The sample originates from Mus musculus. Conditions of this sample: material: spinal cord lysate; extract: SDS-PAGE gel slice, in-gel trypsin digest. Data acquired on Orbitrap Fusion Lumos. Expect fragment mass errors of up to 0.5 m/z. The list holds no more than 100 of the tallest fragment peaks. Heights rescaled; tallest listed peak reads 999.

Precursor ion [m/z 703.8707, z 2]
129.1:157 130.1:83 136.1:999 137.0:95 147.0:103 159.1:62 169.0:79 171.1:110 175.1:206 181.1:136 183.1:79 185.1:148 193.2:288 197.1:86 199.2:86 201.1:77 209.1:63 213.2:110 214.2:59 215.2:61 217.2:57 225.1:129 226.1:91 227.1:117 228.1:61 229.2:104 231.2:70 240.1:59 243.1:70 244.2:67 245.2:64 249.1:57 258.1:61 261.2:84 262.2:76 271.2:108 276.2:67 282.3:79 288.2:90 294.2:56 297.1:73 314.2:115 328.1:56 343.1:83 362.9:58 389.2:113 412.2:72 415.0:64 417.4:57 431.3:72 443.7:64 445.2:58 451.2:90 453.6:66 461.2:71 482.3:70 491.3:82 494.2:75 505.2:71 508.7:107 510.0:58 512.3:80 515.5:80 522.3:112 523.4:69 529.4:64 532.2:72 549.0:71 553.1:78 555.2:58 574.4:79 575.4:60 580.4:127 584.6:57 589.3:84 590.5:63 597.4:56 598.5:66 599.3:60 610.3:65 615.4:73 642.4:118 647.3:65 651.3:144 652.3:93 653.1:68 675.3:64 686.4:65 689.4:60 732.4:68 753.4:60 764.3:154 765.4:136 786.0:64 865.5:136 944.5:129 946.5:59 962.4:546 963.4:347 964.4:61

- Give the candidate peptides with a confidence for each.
  [-17.0265]-QLGYPTLEAYLR (prob. 0.99)

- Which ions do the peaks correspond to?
  y1: 175.1
y2: 288.2
y3: 451.2
y4: 522.3
y5: 651.3
y6: 764.3
y7: 865.5
y8: 962.4
b2: 225.1
b4: 445.2
y2-NH3: 271.2
y4-NH3: 505.2
y8-H2O: 944.5
a2: 197.1
imm(Y): 136.1
y8 M+1: 963.4

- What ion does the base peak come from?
  The peak at m/z 136.1 belongs to imm(Y), i.e. the immonium ion of tyrosine.

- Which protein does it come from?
  Tudor domain-containing protein 7 (Tdrd7, Q8K1H1), residues 43 to 54.

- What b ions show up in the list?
  b2 and b4.